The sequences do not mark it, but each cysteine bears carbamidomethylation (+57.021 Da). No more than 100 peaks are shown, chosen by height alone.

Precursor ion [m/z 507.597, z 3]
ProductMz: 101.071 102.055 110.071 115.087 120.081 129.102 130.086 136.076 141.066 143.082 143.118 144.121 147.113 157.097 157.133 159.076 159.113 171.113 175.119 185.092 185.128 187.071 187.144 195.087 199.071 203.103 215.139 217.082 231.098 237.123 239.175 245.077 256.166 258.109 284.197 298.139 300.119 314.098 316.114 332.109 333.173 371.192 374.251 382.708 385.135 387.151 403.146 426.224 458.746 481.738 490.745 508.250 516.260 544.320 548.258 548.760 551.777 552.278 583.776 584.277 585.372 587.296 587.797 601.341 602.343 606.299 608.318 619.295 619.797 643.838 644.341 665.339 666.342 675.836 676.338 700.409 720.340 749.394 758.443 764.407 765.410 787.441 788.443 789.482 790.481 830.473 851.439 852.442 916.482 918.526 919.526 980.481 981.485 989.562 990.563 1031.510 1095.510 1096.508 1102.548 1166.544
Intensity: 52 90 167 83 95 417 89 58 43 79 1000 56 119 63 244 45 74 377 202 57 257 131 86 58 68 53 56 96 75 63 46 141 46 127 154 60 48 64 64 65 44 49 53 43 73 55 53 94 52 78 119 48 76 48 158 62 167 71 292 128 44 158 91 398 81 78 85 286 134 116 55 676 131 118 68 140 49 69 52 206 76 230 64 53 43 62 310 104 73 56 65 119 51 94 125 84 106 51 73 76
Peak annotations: 102.06 [imm E], 115.09 [internal-AA-28], 129.10 [internal-VG-28], 143.08 [internal-AA], 143.12 [a2], 144.12 [a2 iso1], 157.10 [internal-VG], 157.13 [internal-LA-28], 159.08 [internal-AD-28], 171.11 [b2], 175.12 [y1], 185.13 [internal-LA], 187.07 [internal-AD], 199.07 [internal-ES-18], 217.08 [internal-ES], 245.08 [internal-DE], 256.17 [internal-LAA], 258.11 [internal-AAD], 284.20 [b3], 314.10 [internal-DES-18], 316.11 [internal-ADE], 332.11 [internal-DES], 333.17 [y6^2+], 371.19 [internal-LAAD], 374.25 [y3], 382.71 [y7^2+], 387.15 [internal-AADE], 403.15 [internal-ADES], 426.22 [y8^2+], 458.75 [y9-64^2+], 481.74 [y9-18^2+], 490.75 [y9^2+], 516.26 [y10-64^2+], 544.32 [y5-64], 548.26 [y10^2+], 548.76 [y10^2+ iso1], 551.78 [y11-64^2+], 552.28 [y11-64^2+ iso1], 583.78 [y11^2+], 584.28 [y11^2+ iso1], 587.30 [y12-64^2+], 587.80 [y12-64^2+ iso1], 601.34 [y6-64], 602.34 [y6-64 iso1], 608.32 [y5], 619.30 [y12^2+], 619.80 [y12^2+ iso1], 643.84 [y13-64^2+], 644.34 [y13-64^2+ iso1], 665.34 [y6], 666.34 [y6 iso1], 675.84 [y13^2+], 676.34 [y13^2+ iso1], 700.41 [y7-64], 764.41 [y7], 765.41 [y7 iso1], 787.44 [y8-64], 788.44 [y8-64 iso1], 851.44 [y8], 852.44 [y8 iso1], 916.48 [y9-64], 980.48 [y9], 981.49 [y9 iso1], 1031.51 [y10-64], 1095.51 [y10], 1096.51 [y10 iso1], 1102.55 [y11-64], 1166.54 [y11]
Candidate: GILAADESVGSM[+15.9949]AKR
Confidence: 99%
Next best: none
PTMs: oxidation on M12 | Intensity explained: 81% | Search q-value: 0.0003 | Species: Homo sapiens | Observed mass: 1519.769 Da

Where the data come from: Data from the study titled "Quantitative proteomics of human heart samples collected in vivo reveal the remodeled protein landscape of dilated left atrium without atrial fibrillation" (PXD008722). The sample was obtained from Homo sapiens. Experimental condition: material: right atrium biopsy; clinical group: mitral valve regurgitation; fraction: 10. Cleavage enzyme: trypsin. Spectra from Q Exactive, fragmentation method HCD.